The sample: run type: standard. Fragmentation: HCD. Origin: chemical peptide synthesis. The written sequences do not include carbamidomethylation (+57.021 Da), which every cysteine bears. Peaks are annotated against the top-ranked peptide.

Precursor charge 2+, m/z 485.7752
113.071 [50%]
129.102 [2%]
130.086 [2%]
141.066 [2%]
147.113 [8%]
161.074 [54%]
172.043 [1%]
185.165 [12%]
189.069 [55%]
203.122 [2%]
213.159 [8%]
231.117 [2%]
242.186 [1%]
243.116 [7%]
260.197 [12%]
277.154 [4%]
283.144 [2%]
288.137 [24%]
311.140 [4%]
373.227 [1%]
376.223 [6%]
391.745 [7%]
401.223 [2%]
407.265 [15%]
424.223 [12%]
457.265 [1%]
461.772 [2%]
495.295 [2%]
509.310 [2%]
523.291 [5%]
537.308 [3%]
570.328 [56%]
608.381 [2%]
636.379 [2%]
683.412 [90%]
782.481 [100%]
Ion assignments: y1-H2O+ 129.10, y1-NH3+ 130.09, y1+ 147.11, a2+ 161.07, VL-CO internal 185.17, b2+ 189.07, MV-CO internal 203.12, VL internal 213.16, MV internal 231.12, y2-H2O+ 242.19, y2+ 260.20, y4-NH3++ 277.15, YF-CO internal 283.14, b3+ 288.14, YF internal 311.14, a4+ 373.23, VLY internal 376.22, y6++ 391.75, b4+ 401.22, y3+ 407.27, LYF internal 424.22, y7++ 457.27, VLYF internal 523.29, LYFL internal 537.31, y4+ 570.33, y5+ 683.41, y6+ 782.48
Sequence: GMVLYFLK [0.99]
Modified residues: none
Chemical formula: C48H75N9O10S
Precursor mass error: +0.1 ppm
Share of listed intensity explained: 87%
Cleavages seen: 7 of 7
Precursor neutral mass: 969.536 Da
Residues the ladder does not order: none